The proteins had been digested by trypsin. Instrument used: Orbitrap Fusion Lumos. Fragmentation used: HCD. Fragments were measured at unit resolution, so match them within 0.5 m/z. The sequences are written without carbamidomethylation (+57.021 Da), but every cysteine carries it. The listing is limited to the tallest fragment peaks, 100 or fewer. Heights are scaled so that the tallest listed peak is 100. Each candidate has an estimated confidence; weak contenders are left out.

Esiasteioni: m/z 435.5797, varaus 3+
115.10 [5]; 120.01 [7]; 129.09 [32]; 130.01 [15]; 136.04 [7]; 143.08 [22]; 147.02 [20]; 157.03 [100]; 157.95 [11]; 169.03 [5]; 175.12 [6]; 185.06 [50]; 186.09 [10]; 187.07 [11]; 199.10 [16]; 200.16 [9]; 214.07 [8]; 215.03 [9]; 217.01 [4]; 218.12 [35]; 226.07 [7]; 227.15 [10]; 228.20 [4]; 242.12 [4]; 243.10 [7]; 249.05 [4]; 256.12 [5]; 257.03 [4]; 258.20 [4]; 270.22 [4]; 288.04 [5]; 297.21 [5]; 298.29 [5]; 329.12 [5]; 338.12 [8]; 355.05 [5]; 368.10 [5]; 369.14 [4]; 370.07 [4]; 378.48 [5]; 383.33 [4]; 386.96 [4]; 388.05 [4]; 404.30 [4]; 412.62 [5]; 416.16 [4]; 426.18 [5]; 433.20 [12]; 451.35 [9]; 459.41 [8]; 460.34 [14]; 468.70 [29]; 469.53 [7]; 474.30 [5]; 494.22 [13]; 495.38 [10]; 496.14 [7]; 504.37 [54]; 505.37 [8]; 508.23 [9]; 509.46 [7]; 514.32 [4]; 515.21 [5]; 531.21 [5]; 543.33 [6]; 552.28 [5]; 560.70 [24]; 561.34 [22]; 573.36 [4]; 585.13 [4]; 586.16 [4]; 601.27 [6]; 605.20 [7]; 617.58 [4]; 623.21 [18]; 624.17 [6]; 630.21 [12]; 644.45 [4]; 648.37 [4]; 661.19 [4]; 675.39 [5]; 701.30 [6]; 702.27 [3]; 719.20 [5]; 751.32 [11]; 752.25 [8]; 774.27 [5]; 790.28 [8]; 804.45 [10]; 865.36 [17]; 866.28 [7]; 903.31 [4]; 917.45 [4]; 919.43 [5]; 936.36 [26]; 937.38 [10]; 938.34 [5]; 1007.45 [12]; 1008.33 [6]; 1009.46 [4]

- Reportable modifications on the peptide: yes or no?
  No.

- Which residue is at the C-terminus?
  That is lysine (K).

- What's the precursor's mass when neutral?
  1303.717 Da = 3 × (m/z − 1.00728).

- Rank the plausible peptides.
  ALLAANKEFEAK 99%

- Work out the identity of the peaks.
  [(120.01, "F immonium"), (129.09, "y1-H2O"), (147.02, "y1"), (157.03, "a2"), (185.06, "b2"), (218.12, "y2"), (270.22, "a3"), (329.12, "y3-H2O"), (433.20, "y7++"), (468.70, "y8++"), (494.22, "y4"), (504.37, "y9++"), (560.70, "y10++"), (605.20, "y5-H2O"), (623.21, "y5"), (624.17, "y5 isotope"), (751.32, "y6"), (865.36, "y7"), (866.28, "y7 isotope"), (936.36, "y8"), (937.38, "y8 isotope"), (1007.45, "y9"), (1008.33, "y9 isotope")]

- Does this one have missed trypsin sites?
  Missed cleavage count: 1; located after K7.

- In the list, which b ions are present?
  b2.